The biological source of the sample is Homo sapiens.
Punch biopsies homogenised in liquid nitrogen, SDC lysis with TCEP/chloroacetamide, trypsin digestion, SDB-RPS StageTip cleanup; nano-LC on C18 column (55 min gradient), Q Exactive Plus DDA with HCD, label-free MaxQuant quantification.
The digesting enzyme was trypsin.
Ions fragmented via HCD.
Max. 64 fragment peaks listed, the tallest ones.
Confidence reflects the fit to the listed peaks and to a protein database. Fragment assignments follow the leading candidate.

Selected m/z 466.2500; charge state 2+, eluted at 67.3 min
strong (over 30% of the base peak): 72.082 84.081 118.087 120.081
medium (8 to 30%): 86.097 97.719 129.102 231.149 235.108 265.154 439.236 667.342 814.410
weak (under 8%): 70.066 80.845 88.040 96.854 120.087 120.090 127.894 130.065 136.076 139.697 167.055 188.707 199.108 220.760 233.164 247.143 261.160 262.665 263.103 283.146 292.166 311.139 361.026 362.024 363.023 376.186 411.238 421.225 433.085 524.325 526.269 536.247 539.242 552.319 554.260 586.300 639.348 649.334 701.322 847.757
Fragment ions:
y1+ +V 118.087
y2+ +F 265.154
b2+ +KY 292.166
b3+ +F 439.236
b4+ +I 552.319
b5+ +D 667.342
b6+ +F 814.410
y2-H2O+ 247.143
b3-H2O+ 421.225
b5-H2O+ 649.334
a3+ 411.238
a4+ 524.325
a5+ 639.348
internal FI-CO 233.164
internal DF-CO 235.108
internal FI 261.160
internal DF 263.103
internal YF-CO 283.146
internal YF 311.139
internal FID 376.186
imm V 72.082
imm K-NH3 84.081
imm L/I 86.097
imm D 88.040
imm F 120.081
imm Y 136.076
Leading candidate: KYFIDFV, high, 95%
Error: +0.4 ppm | Intensity explained: 78% | Backbone bonds with an ion: 5 of 6 | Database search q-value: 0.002 | Source protein: Kininogen-1 (KNG1, P01042) | Species: Homo sapiens | Measured neutral mass: 930.485 Da | Order not fixed by the main ion series: K1-Y2